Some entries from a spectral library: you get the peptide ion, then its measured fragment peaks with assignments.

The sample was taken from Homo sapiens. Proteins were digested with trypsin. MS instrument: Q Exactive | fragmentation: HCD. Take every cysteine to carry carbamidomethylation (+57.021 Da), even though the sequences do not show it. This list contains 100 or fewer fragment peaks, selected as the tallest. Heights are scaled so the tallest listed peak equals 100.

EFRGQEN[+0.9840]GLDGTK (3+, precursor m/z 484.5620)
101.071/6 = imm Q
102.055/18 = a1
110.072/8
112.087/3 = imm R-NH3
115.087/4
120.081/11 = imm F
129.066/3
129.102/100 = y1-H2O
130.086/7 = y1-NH3
136.076/24
143.118/7
145.061/4
147.113/15 = y1
155.081/3
159.076/3
165.055/4
171.113/3
173.129/6
175.119/15
182.081/10
185.164/4
199.180/4
201.123/3
210.025/4
218.150/4
221.128/10
226.119/3
231.113/5
240.133/5
242.186/7
249.063/3
249.124/6 = a2
274.187/3
278.137/4
283.128/4
286.650/3
288.203/9
305.182/16 = y3
342.657/3
353.177/3 = y7(2+)
363.189/4
382.161/3
402.196/3 = y4-H2O
410.677/3
415.206/6 = b3-H2O
420.209/20 = y4
430.279/6
464.237/6
466.233/6
466.726/3
467.217/11
469.916/19
472.229/12 = b4-H2O
475.737/4
478.254/3
478.575/11
489.258/14 = int FRGQ
522.777/7
523.273/7
533.297/7 = y5
545.305/4
548.280/3
551.278/3
572.299/6 = y6-H2O
573.303/8
576.292/4
588.287/6 = y11(2+)
590.314/22 = y6
597.800/12
600.288/29 = b5-H2O
612.343/3
613.338/3
618.300/6 = b5
633.341/4
640.320/6
653.314/7 = y12-NH3(2+)
654.829/5
659.329/4
661.822/15 = y12(2+)
667.327/3
668.330/5
669.314/6
675.859/3
687.323/9
705.340/26 = y7
712.303/4
720.352/18
721.337/4
725.372/13
726.366/13
729.331/6 = b6-H2O
741.411/3
747.341/4 = b6
770.363/3
788.369/11
816.377/3 = y8-H2O
834.379/5 = y8
866.349/5
901.384/3 = b8-H2O
928.452/3
How sure: high, 99%

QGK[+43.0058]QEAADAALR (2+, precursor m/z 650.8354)
96.999/2
101.071/13 = a1
127.087/12
128.081/2
129.066/4
129.102/12
144.113/3
146.092/7
167.020/7
168.077/5 = b2-H2O
175.119/17 = y1
178.053/8
186.087/4 = b2
204.134/4
210.025/14
212.102/1
213.087/3
229.129/3 = int GK[+43.0058]
239.114/6
240.097/8 = int QE-H2O
241.082/3
257.124/7
258.108/7 = int QE
278.113/1
283.139/8
288.203/9 = y2
295.139/12
296.171/3
297.153/1
298.155/2
312.119/3
314.182/3
319.160/7
323.135/12
329.145/3 = int QEA
339.177/3 = b3-H2O
340.161/32 = b3-NH3
357.187/20 = b3
359.240/13 = y3
395.156/1
412.182/1
423.199/4
425.215/3
430.277/32 = y4
432.246/5
451.193/19
463.738/7 = y9-H2O(2+)
468.222/6 = b4-NH3
472.745/3 = y9(2+)
495.754/10
513.759/2
514.214/1
522.764/12
531.315/1
536.792/5
545.305/28 = y5
549.784/5 = y10-NH3(2+)
554.257/3
558.292/6 = y10(2+)
563.214/4
564.311/1
580.235/16
597.262/8 = b5-NH3
598.337/1
602.354/3
611.810/5
612.307/6
613.282/3
616.340/49 = y6
616.442/2
620.325/89
624.800/3
625.291/1
629.329/24
633.315/38
634.242/2
641.827/100 = precursor-H2O(2+)
663.328/1
668.299/4 = b6-NH3
676.325/4
687.377/72 = y7
705.387/2
709.882/3
798.411/8 = y8-H2O
810.371/1
816.420/58 = y8
832.439/3
853.380/4 = b8-H2O
909.444/2
926.466/3 = y9-H2O
927.455/12 = y9-NH3
944.480/46 = y9
947.470/1
964.482/1
1026.520/1
1044.524/19
1098.557/1 = y10-NH3
1115.583/1 = y10
1155.580/2 = y11-NH3
1172.611/5 = y11
How sure: fairly high, 90%